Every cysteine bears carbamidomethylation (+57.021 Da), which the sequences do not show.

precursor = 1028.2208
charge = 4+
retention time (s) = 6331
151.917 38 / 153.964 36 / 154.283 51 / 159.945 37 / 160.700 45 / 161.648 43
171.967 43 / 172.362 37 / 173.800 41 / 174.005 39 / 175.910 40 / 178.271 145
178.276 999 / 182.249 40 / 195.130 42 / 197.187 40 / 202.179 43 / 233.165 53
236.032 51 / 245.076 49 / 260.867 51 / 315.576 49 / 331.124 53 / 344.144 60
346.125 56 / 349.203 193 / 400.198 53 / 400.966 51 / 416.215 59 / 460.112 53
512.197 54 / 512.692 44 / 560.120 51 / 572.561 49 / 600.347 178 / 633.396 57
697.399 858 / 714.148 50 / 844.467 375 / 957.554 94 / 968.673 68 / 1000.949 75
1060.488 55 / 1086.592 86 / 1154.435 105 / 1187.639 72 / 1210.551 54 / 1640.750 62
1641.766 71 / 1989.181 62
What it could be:
* SENLM[+15.9949]DTTMDPPSSMNDALREVVEDETELFPPNLTR, probability 0.50
* SENLMDTTM[+15.9949]DPPSSMNDALREVVEDETELFPPNLTR, probability 0.35
Localization is not certain.
Protein: DNA replication licensing factor MCM7 (MCM7, P38132)
Neutral mass: 4108.854 Da
Annotated peaks under the best match: 697.399 is y6, 844.467 is y7, 349.203 is y6++, 600.347 is y5, 1154.435 is b10, 957.554 is y8, 1086.592 is y9, 1187.639 is y10, 344.144 is int. VED, 346.125 is int. DET, 331.124 is b3, 245.076 is int. ED, 195.130 is y3++

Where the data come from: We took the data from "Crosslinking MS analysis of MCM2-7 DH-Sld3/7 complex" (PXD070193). This sample is of Saccharomyces cerevisiae origin. The sample: run type: fraction series; material: purified MCM2-7 double hexamer-Sld3/Sld7 protein complex; treatment: BS3 crosslinking; dose: 5 mM BS3; extract: tryptic peptides, size exclusion enriched crosslinked peptides; fraction: SEC fraction 10. Proteins were cut into peptides with trypsin. Instrument: Orbitrap Fusion Lumos.